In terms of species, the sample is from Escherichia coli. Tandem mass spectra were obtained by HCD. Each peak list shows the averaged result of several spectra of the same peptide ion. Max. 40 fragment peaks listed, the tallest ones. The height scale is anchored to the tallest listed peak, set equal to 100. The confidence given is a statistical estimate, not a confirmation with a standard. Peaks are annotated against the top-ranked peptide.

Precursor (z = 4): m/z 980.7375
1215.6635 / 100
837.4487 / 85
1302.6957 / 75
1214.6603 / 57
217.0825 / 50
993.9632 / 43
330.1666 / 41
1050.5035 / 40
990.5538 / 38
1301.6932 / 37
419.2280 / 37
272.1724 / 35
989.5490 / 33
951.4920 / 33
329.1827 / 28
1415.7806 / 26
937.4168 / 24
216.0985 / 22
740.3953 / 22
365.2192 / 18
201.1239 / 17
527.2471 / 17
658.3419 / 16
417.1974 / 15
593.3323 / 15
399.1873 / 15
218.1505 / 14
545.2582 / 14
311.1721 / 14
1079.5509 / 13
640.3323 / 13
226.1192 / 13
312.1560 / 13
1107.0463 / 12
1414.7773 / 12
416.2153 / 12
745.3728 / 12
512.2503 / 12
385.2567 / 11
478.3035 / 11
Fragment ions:
272.1724 y2
385.2567 y3
740.3953 y6
837.4487 y7
419.2280 y7++
951.4920 y8
1079.5509 y9
937.4168 b18++
993.9632 b19++
1050.5035 b20++
1107.0463 b21++
312.1560 internal-TLD-H2O
330.1666 internal-TLD
Peptide call: NYGQHSAIMAGFSHVTGDLIITLDADLQNPPEEIPR, probability 0.90
Intensity explained: 37% | Protein's organism: Escherichia coli | Residues the ladder does not order: N1-D18, T22-L27, P31-E33, P35-R36